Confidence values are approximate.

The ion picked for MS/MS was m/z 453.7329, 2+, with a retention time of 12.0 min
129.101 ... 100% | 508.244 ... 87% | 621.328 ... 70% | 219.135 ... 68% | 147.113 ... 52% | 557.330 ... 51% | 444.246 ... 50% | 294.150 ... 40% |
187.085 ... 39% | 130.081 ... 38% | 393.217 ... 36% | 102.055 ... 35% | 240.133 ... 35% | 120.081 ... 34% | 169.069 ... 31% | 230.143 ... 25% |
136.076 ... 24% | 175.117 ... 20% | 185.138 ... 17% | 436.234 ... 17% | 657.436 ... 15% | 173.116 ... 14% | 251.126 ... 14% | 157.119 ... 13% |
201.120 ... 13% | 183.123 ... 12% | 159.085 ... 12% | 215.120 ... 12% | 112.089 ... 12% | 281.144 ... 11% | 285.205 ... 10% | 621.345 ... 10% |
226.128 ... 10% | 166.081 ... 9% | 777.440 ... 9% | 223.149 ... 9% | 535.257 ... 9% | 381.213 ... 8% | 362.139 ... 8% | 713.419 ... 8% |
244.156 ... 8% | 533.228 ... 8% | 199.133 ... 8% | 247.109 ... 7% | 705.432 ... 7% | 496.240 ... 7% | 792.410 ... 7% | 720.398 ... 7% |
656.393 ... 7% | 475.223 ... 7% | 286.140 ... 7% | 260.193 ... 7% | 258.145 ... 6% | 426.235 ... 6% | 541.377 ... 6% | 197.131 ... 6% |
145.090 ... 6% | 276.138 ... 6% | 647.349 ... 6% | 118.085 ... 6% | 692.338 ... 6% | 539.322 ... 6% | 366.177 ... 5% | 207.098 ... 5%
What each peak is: a1 = 102.06, y1-18 = 129.10, y1 = 147.11, a3 = 258.15, y2-18 = 276.14, b3 = 286.14, y2 = 294.15, int DVM[Oxidation] = 362.14, b4-18 = 381.21, y3 = 393.22, y4-64 = 444.25, int LDVM[Oxidation] = 475.22, b5-18 = 496.24, y4 = 508.24, y5-64 = 557.33, y5 = 621.33, y7-64 = 713.42, y6 = 720.40
Call: EGVLDVM[Oxidation]K (prob. 0.99)
Modifications: oxidation on M7 | Theoretical neutral mass: 905.4528 Da | Bond coverage: 6 of 7 | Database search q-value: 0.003 | Neutral mass: 905.451 Da | Residues whose order the peaks leave open: E1-G2

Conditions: Proteins were subjected to digestion with trypsin.